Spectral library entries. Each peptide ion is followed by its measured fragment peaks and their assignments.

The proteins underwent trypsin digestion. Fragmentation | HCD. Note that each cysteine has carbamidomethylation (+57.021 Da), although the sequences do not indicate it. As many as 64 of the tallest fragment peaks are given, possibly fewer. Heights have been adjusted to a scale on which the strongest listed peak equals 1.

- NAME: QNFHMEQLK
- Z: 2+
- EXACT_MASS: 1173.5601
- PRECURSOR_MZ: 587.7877
m/z,Height,label
101.07,0.03,a1
102.06,0.03,E immonium
110.07,0.09,H immonium
112.09,0.04,
120.08,0.06,F immonium
129.10,0.15,y1-H2O
130.09,0.06,y1-NH3
136.08,0.04,
147.11,0.11,y1
157.11,0.09,
158.09,0.03,
159.09,0.04,
173.13,0.05,
175.12,0.09,
181.06,0.04,
197.13,0.04,
199.12,0.05,
201.12,0.04,
214.89,0.07,
214.90,0.06,
214.91,0.04,
214.92,0.03,
217.08,0.02,
225.10,0.04,b2-H2O
227.11,0.07,
228.13,0.09,
229.12,0.03,
246.16,0.04,
258.14,0.03,
260.20,0.06,y2
310.18,0.03,
327.20,0.08,
328.17,0.05,
356.16,0.09,
373.18,0.21,
390.21,0.03,
391.24,0.03,
393.20,0.03,y6(2+)
428.18,0.04,
442.20,0.07,
449.19,0.03,b7-H2O(2+)
459.23,0.07,
470.20,0.24,
482.22,0.03,
487.23,0.54,
505.24,0.03,
509.23,0.03,b4-H2O
510.21,0.04,b4-NH3
517.30,0.04,y4
529.23,0.03,
553.24,0.05,
554.22,0.04,
570.26,0.16,
571.25,1.00,
578.78,0.03,precursor-H2O(2+)
579.28,0.06,precursor-NH3(2+)
581.31,0.03,
636.24,0.02,
648.34,0.07,y5
676.33,0.03,
770.29,0.04,b6-NH3
785.40,0.04,y6
787.32,0.04,b6
898.36,0.05,b7-NH3
Probability correct: 0.99

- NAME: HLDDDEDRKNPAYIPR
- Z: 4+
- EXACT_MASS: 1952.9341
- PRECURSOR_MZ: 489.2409
m/z,Height,label
110.07,0.47,H immonium
115.09,0.05,
120.08,0.02,
129.10,0.11,
130.09,0.11,
136.08,0.13,Y immonium
140.08,0.03,
141.10,0.15,internal PA-CO
147.11,0.11,
167.09,0.05,
169.10,0.14,internal PA
175.12,0.22,y1
178.06,0.03,
178.13,0.04,
185.17,0.07,
195.09,0.08,
217.13,0.03,
223.16,0.25,a2
245.13,0.05,
246.18,0.03,
249.16,0.06,
251.15,0.27,b2
255.15,0.25,y2-NH3
256.13,0.03,
272.17,0.38,y2
303.68,0.02,
309.16,0.04,
332.16,0.03,internal PAY
348.17,0.04,b3-H2O
358.21,0.05,
358.71,0.02,y6(2+)
366.18,0.05,b3
383.71,0.10,
385.26,0.20,y3
412.25,0.02,
413.26,0.03,
417.19,0.02,
431.18,0.05,
440.26,0.13,
460.22,0.03,
460.55,0.04,
479.71,0.03,
481.20,0.06,b4
511.30,0.03,
539.25,0.06,
548.32,1.00,y4
553.24,0.05,
564.75,0.02,
596.23,0.12,b5
598.33,0.19,
609.79,0.03,
610.77,0.05,b10-H2O(2+)
611.26,0.05,b10-NH3(2+)
619.36,0.15,y5
619.77,0.05,b10(2+)
655.29,0.04,
669.37,0.10,
716.41,0.10,y6
725.28,0.02,b6
757.17,0.03,
766.42,0.11,
840.30,0.03,b7
861.36,0.09,
971.38,0.03,
Probability correct: 0.99

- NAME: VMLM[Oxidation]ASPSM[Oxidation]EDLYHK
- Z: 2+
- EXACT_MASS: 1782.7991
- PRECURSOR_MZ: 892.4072
m/z,Height,label
110.07,0.12,H immonium
129.10,0.05,y1-H2O
147.11,0.04,y1
155.12,0.19,
180.10,0.34,
197.13,0.06,
203.12,0.62,a2
212.77,0.86,
219.08,0.24,internal M[Oxidation]A
231.12,0.83,b2
244.10,0.04,
261.13,0.31,internal LM[Oxidation]
266.16,0.12,y2-H2O
273.13,0.04,
284.17,0.29,y2
288.10,0.04,internal M[Oxidation]AS-H2O
301.13,0.10,internal YH
306.11,0.05,internal M[Oxidation]AS
318.15,0.05,
332.16,0.20,internal LM[Oxidation]A
344.20,0.43,b3
392.17,0.15,internal MLM[Oxidation]
419.20,0.10,internal LM[Oxidation]AS
420.16,0.08,
447.24,0.16,y3
463.21,0.12,internal MLM[Oxidation]A
491.24,0.20,b4
498.27,0.09,b5-CH4SO
534.28,0.05,a5
560.26,0.04,
560.32,0.19,y4
562.27,0.04,b5
568.26,0.05,y9(2+)
576.20,0.05,internal PSM[Oxidation]ED
585.31,0.10,b6-CH4SO
611.77,0.09,y10(2+)
631.29,0.09,b6-H2O
649.31,0.04,b6
675.35,0.09,y5
688.81,0.09,
745.35,0.10,
777.85,0.04,
804.39,0.05,y6
846.48,0.16,
856.94,0.04,
860.91,0.11,
989.41,0.08,
1007.41,0.04,
1038.46,0.06,y8
1053.50,0.09,
1071.51,0.92,y9-CH4SO
1117.50,0.14,y9-H2O
1135.51,1.00,y9
1140.53,0.05,
1158.54,0.40,y10-CH4SO
1204.54,0.04,y10-H2O
1211.56,0.04,
1222.54,0.46,y10
1229.58,0.34,y11-CH4SO
1275.57,0.06,y11-H2O
1293.58,0.42,y11
1312.62,0.05,
1376.62,0.21,y12-CH4SO
1440.61,0.05,y12
Probability correct: 0.99

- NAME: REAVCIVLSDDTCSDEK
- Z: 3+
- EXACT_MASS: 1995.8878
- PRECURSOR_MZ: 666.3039
m/z,Height,label
110.07,0.07,
116.02,0.05,
120.08,0.05,
129.10,0.14,y1-H2O
130.09,0.04,y1-NH3
133.04,0.16,C(cam) immonium
136.08,0.05,
143.12,0.06,
147.11,0.09,y1
157.13,0.06,
173.13,0.09,internal LS-CO
175.12,0.18,
185.13,0.10,
185.16,0.08,internal IV-CO
186.12,0.05,
201.12,0.05,internal LS
203.07,0.07,internal SD
213.16,0.06,internal IV
217.08,0.04,internal DT
240.13,0.05,
258.14,0.09,y2-H2O
276.16,0.14,y2
298.21,0.04,
308.65,0.18,b5(2+)
357.19,0.05,b3
365.19,0.05,b6(2+)
391.18,0.08,y3
419.14,0.05,internal SDDT
428.26,0.04,a4
456.26,0.33,b4
464.14,0.04,internal DTCS
473.28,0.09,
478.21,0.16,y4
525.28,0.27,
588.29,0.08,a5
610.33,0.05,
616.29,0.76,b5
618.29,0.07,
622.32,0.05,
638.24,0.15,y5
648.33,0.07,
649.32,0.14,
674.33,0.04,
701.38,0.49,a6
729.37,1.00,b6
739.29,0.24,y6
779.41,0.06,
781.23,0.04,
800.44,0.36,a7
828.44,0.71,b7
854.32,0.22,y7
891.43,0.11,
913.53,0.08,a8
941.53,0.10,b8
944.46,0.04,
951.34,0.04,y8-H2O
962.47,0.11,
969.35,0.21,y8
1033.51,0.10,
1038.37,0.09,y9-H2O
1056.38,0.60,y9
1151.45,0.09,y10-H2O
1169.46,0.41,y10
1268.53,0.05,y11
Probability correct: 0.99